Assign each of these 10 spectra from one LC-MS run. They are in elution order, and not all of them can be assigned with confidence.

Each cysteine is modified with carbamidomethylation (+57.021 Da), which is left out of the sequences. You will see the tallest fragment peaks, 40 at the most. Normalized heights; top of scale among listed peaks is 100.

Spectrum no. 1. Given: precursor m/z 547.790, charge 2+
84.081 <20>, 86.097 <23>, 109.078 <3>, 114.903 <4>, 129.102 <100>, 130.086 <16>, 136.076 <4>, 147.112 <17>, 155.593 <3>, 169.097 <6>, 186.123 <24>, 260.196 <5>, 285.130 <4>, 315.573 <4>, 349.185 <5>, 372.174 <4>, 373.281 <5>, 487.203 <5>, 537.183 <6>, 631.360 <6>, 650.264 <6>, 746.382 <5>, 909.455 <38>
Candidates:
- KGQRADTYR, tentative
Peak annotations:
mz,ion
84.081,imm. K-NH3
136.076,imm. Y
169.097,b2-NH3
186.123,b2
909.455,y7

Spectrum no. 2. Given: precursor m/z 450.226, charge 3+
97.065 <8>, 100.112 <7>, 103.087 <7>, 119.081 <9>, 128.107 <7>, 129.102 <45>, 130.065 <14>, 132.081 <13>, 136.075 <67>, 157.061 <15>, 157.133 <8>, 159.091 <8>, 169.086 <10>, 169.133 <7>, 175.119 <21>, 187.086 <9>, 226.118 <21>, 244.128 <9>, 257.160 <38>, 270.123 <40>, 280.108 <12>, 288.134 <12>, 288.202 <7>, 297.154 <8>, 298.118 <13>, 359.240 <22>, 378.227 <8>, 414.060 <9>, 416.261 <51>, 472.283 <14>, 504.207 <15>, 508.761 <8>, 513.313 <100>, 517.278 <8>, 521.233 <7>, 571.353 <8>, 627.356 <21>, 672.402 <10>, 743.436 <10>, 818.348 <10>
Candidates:
- EWYDKNPGAIR, firm
Peak annotations:
mz,ion
136.075,imm. Y
159.091,imm. W
175.119,y1
226.118,internal-PGA
244.128,internal-DK
257.160,y5++
288.134,a2
288.202,y2
298.118,b2-H2O
359.240,y3
378.227,y7++
416.261,y4
508.761,y9-NH3++
513.313,y5
517.278,y9++
521.233,internal-YDKN
627.356,y6
818.348,b6-H2O

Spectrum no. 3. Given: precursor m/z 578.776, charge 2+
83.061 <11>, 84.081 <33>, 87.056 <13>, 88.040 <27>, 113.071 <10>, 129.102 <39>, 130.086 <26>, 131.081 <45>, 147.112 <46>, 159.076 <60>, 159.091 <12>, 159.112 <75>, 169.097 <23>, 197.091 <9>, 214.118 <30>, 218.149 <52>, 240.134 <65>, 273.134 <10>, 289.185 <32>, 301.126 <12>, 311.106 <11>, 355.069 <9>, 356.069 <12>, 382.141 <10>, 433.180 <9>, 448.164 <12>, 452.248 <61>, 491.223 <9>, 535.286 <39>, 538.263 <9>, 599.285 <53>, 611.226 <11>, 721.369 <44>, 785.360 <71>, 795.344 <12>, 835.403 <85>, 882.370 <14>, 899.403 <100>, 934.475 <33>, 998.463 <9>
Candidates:
- ASVNWM[+15.9949]YAAK, firm
Peak annotations:
mz,ion
84.081,imm. K-NH3
87.056,imm. N
129.102,y1-H2O
130.086,y1-NH3
131.081,a2
147.112,y1
159.076,b2
159.091,imm. W
214.118,internal-VN
218.149,y2
240.134,b3-H2O
273.134,internal-NW-CO
289.185,y3
301.126,internal-NW
311.106,internal-M[+15.9949]Y
382.141,internal-M[+15.9949]YA
448.164,internal-NWM[+15.9949]
452.248,y4
491.223,y8-NH3++
535.286,y5-CH4SO
599.285,y5
611.226,internal-NWM[+15.9949]Y
785.360,y6
835.403,y7-CH4SO
882.370,y7-NH3
899.403,y7
934.475,y8-CH4SO
998.463,y8

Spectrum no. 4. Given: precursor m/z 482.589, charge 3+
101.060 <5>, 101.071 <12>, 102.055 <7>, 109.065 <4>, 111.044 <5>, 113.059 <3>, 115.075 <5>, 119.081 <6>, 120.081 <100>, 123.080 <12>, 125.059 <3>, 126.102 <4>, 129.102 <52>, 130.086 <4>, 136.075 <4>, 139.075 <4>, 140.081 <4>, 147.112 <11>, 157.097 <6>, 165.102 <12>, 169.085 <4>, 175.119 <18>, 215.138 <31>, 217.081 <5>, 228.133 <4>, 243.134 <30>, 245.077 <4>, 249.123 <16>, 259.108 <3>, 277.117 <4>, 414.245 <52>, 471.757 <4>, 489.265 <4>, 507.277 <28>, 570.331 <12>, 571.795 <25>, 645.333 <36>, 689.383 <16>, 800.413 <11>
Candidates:
- GVFEADTRPNLAR, firm
Peak annotations:
mz,ion
102.055,imm. E
120.081,imm. F
129.102,a2
157.097,b2
175.119,y1
217.081,internal-DT
228.133,internal-NL
249.123,internal-FE-CO
259.108,internal-FE-H2O
277.117,internal-FE
414.245,y7++
471.757,y8++
507.277,y9++
570.331,y5
571.795,y10++
645.333,y11++

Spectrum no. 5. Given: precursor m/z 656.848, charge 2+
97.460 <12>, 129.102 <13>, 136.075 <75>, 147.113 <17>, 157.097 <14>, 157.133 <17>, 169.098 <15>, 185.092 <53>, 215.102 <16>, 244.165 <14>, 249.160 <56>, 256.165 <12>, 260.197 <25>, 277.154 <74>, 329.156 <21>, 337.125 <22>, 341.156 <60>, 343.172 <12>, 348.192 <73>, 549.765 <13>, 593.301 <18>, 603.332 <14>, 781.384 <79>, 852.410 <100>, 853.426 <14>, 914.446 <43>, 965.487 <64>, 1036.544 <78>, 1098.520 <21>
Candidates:
- LYAIASTPYASR, good
Peak annotations:
mz,ion
136.075,imm. Y
249.160,a2
256.165,internal-AIA
277.154,b2
348.192,b3
593.301,y5
781.384,y7
852.410,y8
965.487,y9
1036.544,y10

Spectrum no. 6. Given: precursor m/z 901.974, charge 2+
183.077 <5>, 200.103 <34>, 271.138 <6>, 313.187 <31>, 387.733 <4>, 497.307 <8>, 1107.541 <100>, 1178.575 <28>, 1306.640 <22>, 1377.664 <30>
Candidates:
- AQLLAQAPQTENTYVR, good
Peak annotations:
mz,ion
183.077,b2-NH3
200.103,b2
271.138,internal-AQA
313.187,b3
497.307,b5
1107.541,y9
1178.575,y10
1306.640,y11
1377.664,y12

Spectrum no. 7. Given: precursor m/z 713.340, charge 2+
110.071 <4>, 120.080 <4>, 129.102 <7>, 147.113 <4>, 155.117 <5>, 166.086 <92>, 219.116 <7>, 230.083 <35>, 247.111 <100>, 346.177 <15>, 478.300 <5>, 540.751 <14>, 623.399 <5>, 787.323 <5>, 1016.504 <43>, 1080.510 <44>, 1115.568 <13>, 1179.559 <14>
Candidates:
- VM[+15.9949]VPNDM[+15.9949]EALFK, good
Peak annotations:
mz,ion
120.080,imm. F
129.102,y1-H2O
147.113,y1
219.116,a2
247.111,b2
346.177,b3
478.300,y4
540.751,y9++
1016.504,y9-CH4SO
1080.510,y9
1115.568,y10-CH4SO
1179.559,y10

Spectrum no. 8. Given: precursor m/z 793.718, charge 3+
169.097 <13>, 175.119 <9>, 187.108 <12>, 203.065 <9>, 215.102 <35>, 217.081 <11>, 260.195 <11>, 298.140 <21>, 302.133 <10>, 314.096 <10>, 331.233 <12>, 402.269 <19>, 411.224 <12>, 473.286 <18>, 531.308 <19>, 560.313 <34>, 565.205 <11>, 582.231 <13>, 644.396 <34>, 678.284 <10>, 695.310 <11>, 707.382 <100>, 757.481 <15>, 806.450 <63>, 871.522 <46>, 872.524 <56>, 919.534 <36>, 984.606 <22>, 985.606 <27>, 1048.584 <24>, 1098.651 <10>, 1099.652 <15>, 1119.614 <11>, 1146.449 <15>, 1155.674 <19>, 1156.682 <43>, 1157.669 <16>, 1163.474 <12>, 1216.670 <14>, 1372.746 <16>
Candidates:
- QSDNHIYM[+15.9949]TGPAELVFSGQLR, firm
Peak annotations:
mz,ion
169.097,internal-PA
175.119,y1
203.065,internal-SD
298.140,internal-PAE
314.096,b3-NH3
411.224,internal-PAEL
473.286,y4
560.313,y5
565.205,b5-NH3
582.231,b5
678.284,b6-NH3
695.310,b6
707.382,y6
806.450,y7
919.534,y8
1048.584,y9
1119.614,y10
1146.449,b10-NH3
1163.474,b10
1216.670,y11

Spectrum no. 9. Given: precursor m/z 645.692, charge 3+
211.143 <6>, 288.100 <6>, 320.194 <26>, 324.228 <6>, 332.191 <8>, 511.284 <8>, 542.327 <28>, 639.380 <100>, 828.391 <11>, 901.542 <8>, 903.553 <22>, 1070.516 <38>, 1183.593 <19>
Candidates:
- IAEFHTELELIPPVAQK, good
Peak annotations:
mz,ion
211.143,internal-IP
320.194,y6++
324.228,internal-LIP
542.327,y5
639.380,y6
828.391,b7
1070.516,b9
1183.593,b10

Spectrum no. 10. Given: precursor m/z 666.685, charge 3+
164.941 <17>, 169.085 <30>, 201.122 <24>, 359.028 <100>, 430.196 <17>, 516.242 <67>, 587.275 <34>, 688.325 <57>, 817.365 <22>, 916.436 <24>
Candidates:
- EVLLGTGDALLVETAPEDR, good
Peak annotations:
mz,ion
201.122,a2
516.242,y4
587.275,y5
688.325,y6
817.365,y7
916.436,y8

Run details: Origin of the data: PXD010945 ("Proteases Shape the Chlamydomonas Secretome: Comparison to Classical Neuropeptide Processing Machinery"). Derived from Chlamydomonas reinhardtii. Recorded for this sample: material: soluble secretome of mating gametes; extract: SDS-PAGE gel slice, tryptic digest. Digestion protease: trypsin. Measurements were performed with Orbitrap Fusion as the instrument.